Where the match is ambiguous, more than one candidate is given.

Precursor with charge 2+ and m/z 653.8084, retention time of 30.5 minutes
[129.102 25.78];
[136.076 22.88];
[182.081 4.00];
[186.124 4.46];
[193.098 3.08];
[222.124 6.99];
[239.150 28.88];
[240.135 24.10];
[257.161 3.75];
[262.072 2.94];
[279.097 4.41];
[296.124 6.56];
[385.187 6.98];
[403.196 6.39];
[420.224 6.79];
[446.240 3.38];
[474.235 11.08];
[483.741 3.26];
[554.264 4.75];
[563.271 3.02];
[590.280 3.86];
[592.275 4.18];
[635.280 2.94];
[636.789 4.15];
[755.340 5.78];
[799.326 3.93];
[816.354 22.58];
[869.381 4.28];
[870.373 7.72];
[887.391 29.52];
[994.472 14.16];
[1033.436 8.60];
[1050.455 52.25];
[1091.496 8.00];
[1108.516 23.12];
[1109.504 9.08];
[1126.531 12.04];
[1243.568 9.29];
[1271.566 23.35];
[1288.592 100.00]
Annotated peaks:
ion	m/z
y1+	182.08
y2+	296.12
y7+	816.35
y8+	887.39
y9+	1050.46
b2+	257.16
b3+	420.22
b10++	563.27
y2-NH3+	279.10
y7-NH3+	799.33
y8-H2O+	869.38
y9-NH3+	1033.44
b2-H2O+	239.15
b2-NH3+	240.14
b3-NH3+	403.20
b4-NH3+	474.24
b9-NH3+	994.47
b10-NH3+	1108.52
b10-H2O++	554.26
int GK	186.12
immonium Y	136.08
ID: QKYAGKDGYNY (0.99)
Elemental formula: C59H83N15O19
Calculated monoisotopic mass: 1305.5990 Da
Explained intensity: 54%
Bonds covered: 5 of 10
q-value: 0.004

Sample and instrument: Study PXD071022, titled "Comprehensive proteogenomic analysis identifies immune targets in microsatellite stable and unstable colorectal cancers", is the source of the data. Sample source (organism): Homo sapiens. Sample conditions: material: primary tumor tissue (colon); clinical group: colorectal adenocarcinoma; extract: HLA class I peptides (W6/32 immunoprecipitation). A protease was not used on the sample before the peptides were measured. MS instrument: Orbitrap Ascend.